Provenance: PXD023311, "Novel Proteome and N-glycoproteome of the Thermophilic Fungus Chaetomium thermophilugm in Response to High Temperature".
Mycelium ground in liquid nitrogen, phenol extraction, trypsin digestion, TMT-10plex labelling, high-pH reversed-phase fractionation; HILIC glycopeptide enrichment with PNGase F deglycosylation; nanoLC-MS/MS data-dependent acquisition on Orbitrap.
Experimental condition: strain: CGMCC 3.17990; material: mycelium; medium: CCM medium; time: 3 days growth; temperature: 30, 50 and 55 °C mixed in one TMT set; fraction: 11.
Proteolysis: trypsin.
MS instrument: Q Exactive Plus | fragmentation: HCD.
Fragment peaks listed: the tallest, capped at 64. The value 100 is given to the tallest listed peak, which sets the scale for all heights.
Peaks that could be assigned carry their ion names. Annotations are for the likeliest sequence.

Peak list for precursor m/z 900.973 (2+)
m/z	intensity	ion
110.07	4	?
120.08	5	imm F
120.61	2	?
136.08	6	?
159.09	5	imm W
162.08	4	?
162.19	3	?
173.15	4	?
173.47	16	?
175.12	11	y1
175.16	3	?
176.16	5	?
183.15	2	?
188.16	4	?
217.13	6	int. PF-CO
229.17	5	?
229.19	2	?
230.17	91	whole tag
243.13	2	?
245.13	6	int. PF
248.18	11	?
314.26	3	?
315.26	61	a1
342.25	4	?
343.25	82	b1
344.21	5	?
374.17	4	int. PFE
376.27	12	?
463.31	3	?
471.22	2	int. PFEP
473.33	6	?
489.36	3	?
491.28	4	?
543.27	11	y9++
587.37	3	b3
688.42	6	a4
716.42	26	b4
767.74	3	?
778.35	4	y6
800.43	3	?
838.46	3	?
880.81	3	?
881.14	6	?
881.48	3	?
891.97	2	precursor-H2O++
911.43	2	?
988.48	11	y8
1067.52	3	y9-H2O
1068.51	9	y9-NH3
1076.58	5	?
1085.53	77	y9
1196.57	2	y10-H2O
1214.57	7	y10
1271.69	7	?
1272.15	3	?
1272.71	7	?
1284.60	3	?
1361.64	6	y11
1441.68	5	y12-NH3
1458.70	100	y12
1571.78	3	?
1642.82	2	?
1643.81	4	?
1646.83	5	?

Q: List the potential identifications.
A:
#1 [+229.1629]-IPFEPPLSSWNER - 0.99